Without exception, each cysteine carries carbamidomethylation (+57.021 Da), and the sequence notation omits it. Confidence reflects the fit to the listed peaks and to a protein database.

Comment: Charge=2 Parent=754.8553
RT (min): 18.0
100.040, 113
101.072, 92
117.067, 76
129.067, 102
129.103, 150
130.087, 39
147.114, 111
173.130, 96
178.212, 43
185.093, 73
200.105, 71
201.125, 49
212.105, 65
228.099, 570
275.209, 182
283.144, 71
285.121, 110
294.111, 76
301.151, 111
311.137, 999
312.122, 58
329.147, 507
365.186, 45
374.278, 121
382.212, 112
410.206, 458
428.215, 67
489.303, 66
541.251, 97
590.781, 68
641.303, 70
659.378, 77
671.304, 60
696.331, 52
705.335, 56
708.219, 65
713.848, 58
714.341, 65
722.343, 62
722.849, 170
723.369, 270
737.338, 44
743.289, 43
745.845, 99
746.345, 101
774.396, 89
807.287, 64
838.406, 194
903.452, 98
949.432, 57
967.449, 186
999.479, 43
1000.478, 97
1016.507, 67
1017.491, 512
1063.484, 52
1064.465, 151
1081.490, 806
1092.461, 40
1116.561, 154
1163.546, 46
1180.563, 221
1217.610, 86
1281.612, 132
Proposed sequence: [+42.0106]-GQTVNEDSM[+15.9949]DVKK (0.99)
Calculated monoisotopic mass: 1507.6824 Da; Share of listed intensity explained: 85%; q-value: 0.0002; Neutral mass: 1507.696 Da; Order taken from the database: S8-M9
What each peak is: 100.040 is b1, 101.072 is Imm-Q, 129.103 is y1-H2O, 130.087 is y1-NH3, 147.114 is y1, 173.130 is internal-TV-CO, 200.105 is a2, 201.125 is internal-TV, 228.099 is b2, 275.209 is y2, 301.151 is a3, 311.137 is b3-H2O, 312.122 is b3-NH3, 329.147 is b3, 374.278 is y3, 410.206 is b4-H2O, 428.215 is b4, 489.303 is y4, 541.251 is y9(2+), 590.781 is y10(2+), 641.303 is y11(2+), 659.378 is y6-CH4SO, 671.304 is b6, 696.331 is y12-H2O(2+), 705.335 is y12(2+), 722.849 is parent-CH4SO(2+), 723.369 is y6, 745.845 is parent-H2O(2+), 746.345 is parent-NH3(2+), 774.396 is y7-CH4SO, 838.406 is y7, 903.452 is y8-CH4SO, 949.432 is y8-H2O, 967.449 is y8, 1017.491 is y9-CH4SO, 1063.484 is y9-H2O, 1064.465 is y9-NH3, 1081.490 is y9, 1116.561 is y10-CH4SO, 1163.546 is y10-NH3, 1180.563 is y10, 1217.610 is y11-CH4SO, 1281.612 is y11

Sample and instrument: Sample details: run type: standard; material: synthetic tryptic peptide pool. These are HCD spectra acquired on Orbitrap Fusion ETD. No biological sample was used; the peptides were synthesised.